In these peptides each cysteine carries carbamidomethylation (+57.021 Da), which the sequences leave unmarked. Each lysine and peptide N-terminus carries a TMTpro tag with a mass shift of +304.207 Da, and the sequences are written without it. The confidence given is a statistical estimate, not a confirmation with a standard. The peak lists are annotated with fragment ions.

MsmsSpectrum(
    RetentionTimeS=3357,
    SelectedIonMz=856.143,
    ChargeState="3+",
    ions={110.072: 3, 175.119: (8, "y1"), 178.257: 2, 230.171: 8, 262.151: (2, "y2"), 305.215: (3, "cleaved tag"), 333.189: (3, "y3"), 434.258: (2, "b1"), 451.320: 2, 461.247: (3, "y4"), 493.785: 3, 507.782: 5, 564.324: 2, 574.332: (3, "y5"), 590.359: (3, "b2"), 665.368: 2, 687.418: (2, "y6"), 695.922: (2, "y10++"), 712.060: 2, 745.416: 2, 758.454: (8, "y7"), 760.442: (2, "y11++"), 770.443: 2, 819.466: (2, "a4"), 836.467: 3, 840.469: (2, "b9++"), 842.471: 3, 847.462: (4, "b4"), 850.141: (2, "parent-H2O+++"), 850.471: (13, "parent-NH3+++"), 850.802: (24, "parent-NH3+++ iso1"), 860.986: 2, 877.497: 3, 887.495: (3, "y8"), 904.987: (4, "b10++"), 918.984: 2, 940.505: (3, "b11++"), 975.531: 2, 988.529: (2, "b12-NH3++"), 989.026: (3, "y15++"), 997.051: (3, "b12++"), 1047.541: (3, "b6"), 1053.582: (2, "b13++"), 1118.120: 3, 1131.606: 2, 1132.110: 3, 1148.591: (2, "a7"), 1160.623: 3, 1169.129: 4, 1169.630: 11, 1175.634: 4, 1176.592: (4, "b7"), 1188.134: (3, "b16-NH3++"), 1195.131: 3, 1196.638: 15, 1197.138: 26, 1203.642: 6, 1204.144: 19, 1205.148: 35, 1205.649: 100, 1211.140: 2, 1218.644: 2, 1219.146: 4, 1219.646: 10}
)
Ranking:
#1 ERQEAEEAKEALLQASR	very high
Mods: only the fixed ones | Formula: C96[13C]14H186N28[15N]4O37 | Calculated monoisotopic mass: 2565.4008 Da | Explained intensity: 29% | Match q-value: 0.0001 | Protein: Moesin (Msn, P26041) | Position in protein: 392-408 | Taxon: Mus musculus | Residues the ladder does not order: Q3-E4, A5-E6, A8-K9

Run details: Source species: Mus musculus. Experimental condition: material: heart. The protein sample was treated with trypsin for digestion. Run on Orbitrap Fusion Lumos, fragmented with HCD.